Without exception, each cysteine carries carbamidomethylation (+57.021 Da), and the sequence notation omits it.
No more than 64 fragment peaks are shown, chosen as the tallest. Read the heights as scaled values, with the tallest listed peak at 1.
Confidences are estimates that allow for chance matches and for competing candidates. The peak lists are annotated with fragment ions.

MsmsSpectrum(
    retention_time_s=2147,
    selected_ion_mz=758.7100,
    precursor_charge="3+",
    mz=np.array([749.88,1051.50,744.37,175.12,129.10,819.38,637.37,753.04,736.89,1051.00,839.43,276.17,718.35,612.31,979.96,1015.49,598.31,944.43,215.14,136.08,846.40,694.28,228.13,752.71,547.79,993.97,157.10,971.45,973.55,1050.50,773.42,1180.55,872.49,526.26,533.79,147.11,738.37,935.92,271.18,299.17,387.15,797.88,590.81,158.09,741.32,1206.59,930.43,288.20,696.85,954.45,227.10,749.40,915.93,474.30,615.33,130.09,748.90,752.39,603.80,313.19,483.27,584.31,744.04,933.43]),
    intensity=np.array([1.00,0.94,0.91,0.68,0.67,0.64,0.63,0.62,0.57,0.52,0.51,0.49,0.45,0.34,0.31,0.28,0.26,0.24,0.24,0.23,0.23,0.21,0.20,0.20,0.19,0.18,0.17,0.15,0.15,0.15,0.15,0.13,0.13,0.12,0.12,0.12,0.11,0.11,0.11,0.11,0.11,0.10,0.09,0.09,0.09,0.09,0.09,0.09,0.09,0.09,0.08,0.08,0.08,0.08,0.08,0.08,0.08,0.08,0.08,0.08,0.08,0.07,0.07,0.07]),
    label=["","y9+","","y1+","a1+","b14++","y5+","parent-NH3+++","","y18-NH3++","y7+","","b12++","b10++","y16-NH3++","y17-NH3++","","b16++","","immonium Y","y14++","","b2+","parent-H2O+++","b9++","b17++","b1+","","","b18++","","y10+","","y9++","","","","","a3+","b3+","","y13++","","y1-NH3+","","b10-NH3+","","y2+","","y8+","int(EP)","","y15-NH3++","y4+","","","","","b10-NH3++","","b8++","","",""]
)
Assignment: [Carbamyl]-IAAQRPREEEPDSDYSVIR
Certainty: 99%
Elemental formula: C95H152N30O35
Theoretical neutral mass: 2273.1036 Da
Precursor mass error: +2.0 ppm
Measured neutral mass: 2273.108 Da
Stretches of unproven order: Q4-R5, R7-E8, S13-D14

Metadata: This sample is of Homo sapiens origin. Experimental condition: clinical group: histologically normal; time: adult; material: natural killer cells; extract: basic reversed-phase peptide fractionation; method: basic reversed-phase fractionation, LTQ Orbitrap Elite; fraction: 20. For digestion, trypsin was used. The peptide ions were fragmented by HCD.